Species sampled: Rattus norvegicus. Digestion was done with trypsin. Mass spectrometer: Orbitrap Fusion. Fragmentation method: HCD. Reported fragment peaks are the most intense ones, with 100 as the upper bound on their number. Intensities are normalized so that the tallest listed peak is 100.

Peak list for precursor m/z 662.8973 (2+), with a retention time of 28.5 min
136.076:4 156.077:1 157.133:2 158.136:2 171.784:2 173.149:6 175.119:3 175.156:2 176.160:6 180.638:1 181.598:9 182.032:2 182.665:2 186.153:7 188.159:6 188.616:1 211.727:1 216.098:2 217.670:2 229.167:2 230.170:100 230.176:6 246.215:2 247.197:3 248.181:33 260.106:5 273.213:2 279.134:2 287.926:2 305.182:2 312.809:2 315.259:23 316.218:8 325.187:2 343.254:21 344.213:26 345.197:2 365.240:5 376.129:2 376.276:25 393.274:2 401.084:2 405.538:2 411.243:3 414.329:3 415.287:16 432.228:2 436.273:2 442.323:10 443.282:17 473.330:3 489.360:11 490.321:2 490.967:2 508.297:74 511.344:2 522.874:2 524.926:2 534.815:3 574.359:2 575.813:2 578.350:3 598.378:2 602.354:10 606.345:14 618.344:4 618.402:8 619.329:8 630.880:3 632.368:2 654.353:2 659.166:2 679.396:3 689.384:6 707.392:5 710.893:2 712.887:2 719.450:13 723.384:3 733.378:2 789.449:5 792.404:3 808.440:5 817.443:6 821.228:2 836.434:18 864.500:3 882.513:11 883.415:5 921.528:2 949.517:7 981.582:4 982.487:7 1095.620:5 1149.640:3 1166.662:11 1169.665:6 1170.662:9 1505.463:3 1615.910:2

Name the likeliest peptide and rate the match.
(+229.16)-NVYTEIK(+229.16)
Confidence: almost certain, 99%
Not ruled out: none

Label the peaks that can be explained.
136.076 = immonium Y, 230.170 = cleaved tag, 316.218 = a1, 344.213 = b1, 376.276 = y1, 415.287 = a2, 443.282 = b2, 489.360 = y2, 578.350 = a3, 606.345 = b3, 618.402 = y3, 679.396 = a4, 689.384 = b4-H2O, 707.392 = b4, 719.450 = y4, 808.440 = a5, 836.434 = b5, 864.500 = y5-H2O, 882.513 = y5, 921.528 = a6, 949.517 = b6, 981.582 = y6

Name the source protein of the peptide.
Inositol 1,4,5-trisphosphate-gated calcium channel ITPR1 (Itpr1, P29994), residues 1390 to 1396; the same sequence is also encoded elsewhere (other genes: 2).

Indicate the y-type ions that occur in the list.
y1, y2, y3, y4, y5 and y6.

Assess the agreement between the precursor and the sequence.
Referenced to the computed m/z of 662.8975, the error is -0.3 ppm.

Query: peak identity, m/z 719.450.
The signal at m/z 719.450 is annotated y4: the last 4 residues (TEIK), charge 1+.